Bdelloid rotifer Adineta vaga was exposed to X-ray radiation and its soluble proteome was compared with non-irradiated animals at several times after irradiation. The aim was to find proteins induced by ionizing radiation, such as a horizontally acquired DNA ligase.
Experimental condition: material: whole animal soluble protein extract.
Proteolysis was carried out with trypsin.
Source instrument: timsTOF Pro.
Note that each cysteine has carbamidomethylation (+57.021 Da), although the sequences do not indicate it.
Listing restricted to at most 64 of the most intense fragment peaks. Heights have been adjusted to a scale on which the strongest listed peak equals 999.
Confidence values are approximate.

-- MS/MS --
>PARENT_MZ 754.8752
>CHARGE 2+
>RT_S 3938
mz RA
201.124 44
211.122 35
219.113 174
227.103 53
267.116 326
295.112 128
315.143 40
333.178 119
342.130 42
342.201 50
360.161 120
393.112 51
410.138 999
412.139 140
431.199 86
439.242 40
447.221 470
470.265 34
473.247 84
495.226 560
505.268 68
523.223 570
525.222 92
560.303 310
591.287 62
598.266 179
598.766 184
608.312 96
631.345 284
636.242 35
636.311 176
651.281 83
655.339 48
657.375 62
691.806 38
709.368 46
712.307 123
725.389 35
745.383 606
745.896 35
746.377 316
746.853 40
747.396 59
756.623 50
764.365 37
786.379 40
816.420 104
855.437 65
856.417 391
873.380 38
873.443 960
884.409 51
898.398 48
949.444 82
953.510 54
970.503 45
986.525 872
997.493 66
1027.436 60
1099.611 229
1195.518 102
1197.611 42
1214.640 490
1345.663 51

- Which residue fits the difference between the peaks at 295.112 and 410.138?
  The spacing of 115.026 matches aspartate (D), whose residue mass is 115.027.

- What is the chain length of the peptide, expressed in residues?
  Its length is 13 residues.

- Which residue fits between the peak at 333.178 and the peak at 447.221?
  The distance between the peaks is 114.043, which fits the residue mass of asparagine (N), 114.043.

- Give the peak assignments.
  333.18,y3
447.22,y4
560.30,y5
631.35,y6
745.38,y7
873.44,y8
986.53,y9
1099.61,y10
1214.64,y11
1345.66,y12
295.11,b2
410.14,b3
523.22,b4
636.31,b5
764.37,b6
949.44,b8
855.44,y8-H2O
856.42,y8-NH3
1197.61,y11-NH3
267.12,a2
495.23,a4
608.31,a5
342.20,internal DII
360.16,internal MDI
473.25,internal MDII

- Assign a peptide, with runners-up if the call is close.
  YMDIIQNAINADK (99%)